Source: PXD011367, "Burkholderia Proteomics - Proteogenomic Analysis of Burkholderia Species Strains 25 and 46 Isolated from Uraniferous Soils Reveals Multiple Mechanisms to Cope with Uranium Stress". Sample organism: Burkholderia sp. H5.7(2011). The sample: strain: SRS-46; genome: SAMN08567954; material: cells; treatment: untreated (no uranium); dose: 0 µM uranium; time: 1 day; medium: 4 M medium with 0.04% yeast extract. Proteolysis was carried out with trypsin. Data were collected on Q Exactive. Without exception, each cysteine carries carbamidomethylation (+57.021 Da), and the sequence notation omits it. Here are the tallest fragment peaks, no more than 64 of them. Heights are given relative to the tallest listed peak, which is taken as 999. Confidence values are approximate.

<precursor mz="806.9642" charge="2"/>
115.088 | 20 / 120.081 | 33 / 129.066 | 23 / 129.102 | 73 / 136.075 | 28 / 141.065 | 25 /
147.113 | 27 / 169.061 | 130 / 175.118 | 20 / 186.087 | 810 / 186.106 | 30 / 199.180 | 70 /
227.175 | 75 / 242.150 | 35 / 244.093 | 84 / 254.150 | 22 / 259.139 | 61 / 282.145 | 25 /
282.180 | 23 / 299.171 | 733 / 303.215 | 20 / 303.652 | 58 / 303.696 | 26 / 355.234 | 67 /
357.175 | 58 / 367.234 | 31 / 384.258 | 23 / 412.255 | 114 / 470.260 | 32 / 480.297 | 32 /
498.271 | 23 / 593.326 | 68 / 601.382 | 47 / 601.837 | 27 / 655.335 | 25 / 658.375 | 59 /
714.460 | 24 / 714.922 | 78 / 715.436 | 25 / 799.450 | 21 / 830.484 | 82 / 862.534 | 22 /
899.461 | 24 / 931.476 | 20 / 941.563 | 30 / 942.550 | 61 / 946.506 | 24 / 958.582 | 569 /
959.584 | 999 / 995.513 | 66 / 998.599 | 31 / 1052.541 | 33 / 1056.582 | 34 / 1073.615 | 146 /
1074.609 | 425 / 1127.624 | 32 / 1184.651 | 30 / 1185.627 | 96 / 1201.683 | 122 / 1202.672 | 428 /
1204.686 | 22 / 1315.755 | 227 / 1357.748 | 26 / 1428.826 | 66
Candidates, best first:
1. GQLLQDPFLNALRK: 0.99
PTMs: none
Chemical formula: C73H121N21O20
Error: +2.6 ppm
Explained intensity: 50%
Neutral mass: 1611.914 Da
Fragment matches:
186.087	b2
299.171	b3
958.582	y8
1073.615	y9
169.061	b2-17
412.255	b4
244.093	QD internal
227.175	LL internal
129.102	y1-18
199.180	LL-28 internal
355.234	QLL internal
995.513	b9-17
357.175	LQD internal
601.382	y5
242.150	QL internal
1056.582	y9-17
120.081	imm. F
470.260	LLQD internal
941.563	y8-17
1184.651	y10-17
147.113	y1
282.145	b3-17
655.335	b6
714.460	y6
899.461	b8
384.258	a4
303.215	y2